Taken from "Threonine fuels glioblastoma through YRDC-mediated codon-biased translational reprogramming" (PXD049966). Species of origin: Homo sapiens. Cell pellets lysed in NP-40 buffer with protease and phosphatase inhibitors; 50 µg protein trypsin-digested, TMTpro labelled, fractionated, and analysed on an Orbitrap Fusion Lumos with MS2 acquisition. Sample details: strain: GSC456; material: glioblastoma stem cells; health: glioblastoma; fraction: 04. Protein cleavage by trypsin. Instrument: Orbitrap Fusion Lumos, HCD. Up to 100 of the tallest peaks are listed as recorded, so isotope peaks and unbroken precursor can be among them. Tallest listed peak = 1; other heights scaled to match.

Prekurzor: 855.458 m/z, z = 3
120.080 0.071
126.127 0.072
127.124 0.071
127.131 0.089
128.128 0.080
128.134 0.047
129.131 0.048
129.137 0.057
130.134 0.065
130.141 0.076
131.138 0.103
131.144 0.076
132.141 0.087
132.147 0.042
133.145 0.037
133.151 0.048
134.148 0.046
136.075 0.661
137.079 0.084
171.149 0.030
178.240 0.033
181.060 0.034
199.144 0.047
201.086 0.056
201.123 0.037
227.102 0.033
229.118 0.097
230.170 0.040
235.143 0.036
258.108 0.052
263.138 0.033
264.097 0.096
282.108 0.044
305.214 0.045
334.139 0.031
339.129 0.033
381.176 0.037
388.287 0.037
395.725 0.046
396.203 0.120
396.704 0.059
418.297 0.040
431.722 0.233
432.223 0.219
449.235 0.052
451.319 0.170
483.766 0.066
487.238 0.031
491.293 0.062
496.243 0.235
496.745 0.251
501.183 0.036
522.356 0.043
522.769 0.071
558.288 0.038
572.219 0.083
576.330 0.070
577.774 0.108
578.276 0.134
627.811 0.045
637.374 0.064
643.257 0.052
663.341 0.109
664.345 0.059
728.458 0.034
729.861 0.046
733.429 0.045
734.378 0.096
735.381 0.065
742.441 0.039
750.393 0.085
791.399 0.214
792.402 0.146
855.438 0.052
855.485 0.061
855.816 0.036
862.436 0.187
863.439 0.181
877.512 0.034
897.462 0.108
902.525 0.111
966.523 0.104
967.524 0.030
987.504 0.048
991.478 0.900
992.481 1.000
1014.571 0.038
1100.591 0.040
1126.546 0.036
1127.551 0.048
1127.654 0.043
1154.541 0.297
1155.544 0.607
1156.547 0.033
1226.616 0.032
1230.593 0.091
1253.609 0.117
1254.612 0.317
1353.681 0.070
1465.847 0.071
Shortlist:
- (+304.21)-SASAEFFADIALAPM(+15.99)EAAK(+304.21) | 0.90
Elemental formula: C103[13C]14H184N22[15N]4O35S; Intensity explained: 18%; Bond coverage: 6 of 18; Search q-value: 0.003; Protein: Solute carrier family 25 member 3 (SLC25A3, Q00325); Residues: 169-187; Species: Homo sapiens; Precursor neutral mass: 2563.352 Da; Specificity: one end was not made by the enzyme
Labelled peaks:
- imm. F, 120.080
- reporter, 126.127
- reporter, 127.124
- reporter, 127.131
- reporter, 128.128
- reporter, 128.134
- reporter, 129.131
- reporter, 129.137
- reporter, 130.134
- reporter, 130.141
- reporter, 131.138
- reporter, 131.144
- reporter, 132.141
- reporter, 132.147
- reporter, 133.145
- reporter, 133.151
- reporter, 134.148
- tag ion, 305.214
- y1, 451.319
- y6 2+, 483.766
- y2, 522.356
- b5, 750.393
- b6, 897.462
- y6-CH4SO, 902.525
- y6, 966.523
- y6 iso1, 967.524
- b9, 1230.593